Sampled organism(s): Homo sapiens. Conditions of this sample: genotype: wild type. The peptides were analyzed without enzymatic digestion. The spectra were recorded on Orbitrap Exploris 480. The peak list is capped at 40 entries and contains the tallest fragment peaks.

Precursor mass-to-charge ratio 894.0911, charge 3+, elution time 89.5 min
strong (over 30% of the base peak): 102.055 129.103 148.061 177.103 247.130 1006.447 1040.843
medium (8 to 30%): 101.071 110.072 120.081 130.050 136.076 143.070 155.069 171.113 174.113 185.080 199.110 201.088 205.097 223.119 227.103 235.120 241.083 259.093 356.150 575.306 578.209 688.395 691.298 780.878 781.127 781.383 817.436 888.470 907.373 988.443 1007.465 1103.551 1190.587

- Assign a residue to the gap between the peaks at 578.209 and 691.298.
  The match is leucine or isoleucine (L/I): gap 113.089, residue mass 113.084.

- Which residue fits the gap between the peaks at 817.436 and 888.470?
  The spacing comes out at 71.034. That corresponds to alanine (A), residue mass 71.037.

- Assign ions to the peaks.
  148.061 (y1), 247.130 (y2), 575.306 (y5), 688.395 (y6), 817.436 (y7), 888.470 (y8), 1103.551 (y10), 1190.587 (y11), 781.383 (y14 2+), 205.097 (b2), 578.209 (b5), 691.298 (b6), 907.373 (b8), 1006.447 (b9), 130.050 (y1-H2O), 988.443 (b9-H2O), 177.103 (a2), 171.113 (AV internal), 201.088 (AE internal), 101.071 (imm(Q)), 102.055 (imm(E)), 120.081 (imm(F))

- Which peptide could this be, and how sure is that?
  GFEDELSEVLENQSSQAELKEAVE
Estimated probability: 0.99
Alternatives: none close

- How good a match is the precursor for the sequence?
  We calculate m/z 894.0872, so the error is +4.3 ppm.

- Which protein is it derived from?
  Chromogranin-A (CHGA, P10645), residues 99 to 122.